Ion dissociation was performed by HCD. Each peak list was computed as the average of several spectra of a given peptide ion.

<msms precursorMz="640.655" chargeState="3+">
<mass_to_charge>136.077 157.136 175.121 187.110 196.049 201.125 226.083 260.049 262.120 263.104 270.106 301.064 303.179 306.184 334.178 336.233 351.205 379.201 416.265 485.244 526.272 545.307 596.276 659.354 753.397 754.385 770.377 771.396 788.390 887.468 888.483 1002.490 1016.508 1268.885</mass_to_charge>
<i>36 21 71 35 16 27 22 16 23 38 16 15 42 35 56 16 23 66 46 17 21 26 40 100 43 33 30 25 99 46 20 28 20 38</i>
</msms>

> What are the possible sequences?
[+57.0215]-QPIFDLFDVENEIQR
Probability: 90%
Alternatives: QPIFD[+57.0215]LFDVENEIQR (prob. 10%)
Localization is not certain.

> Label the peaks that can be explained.
175.121 = y1, 263.104 = FD internal, 303.179 = y2, 379.201 = b3-NH3, 416.265 = y3, 485.244 = NEIQ internal, 526.272 = b4-NH3, 545.307 = y4, 659.354 = y5, 753.397 = b6-H2O, 754.385 = b6-NH3, 770.377 = y6-H2O, 771.396 = b6, 788.390 = y6, 887.468 = y7, 888.483 = y7 13C, 1002.490 = y8

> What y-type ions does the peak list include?
y1, y2, y3, y4, y5, y6, y7 and y8.

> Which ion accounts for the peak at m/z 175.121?
Ion y1 is the peak at m/z 175.121: the last residue (R), charge 1+.

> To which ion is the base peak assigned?
Assignment for m/z 659.354: y5, i.e. the last 5 residues (NEIQR), charge 1+.

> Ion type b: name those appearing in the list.
b6.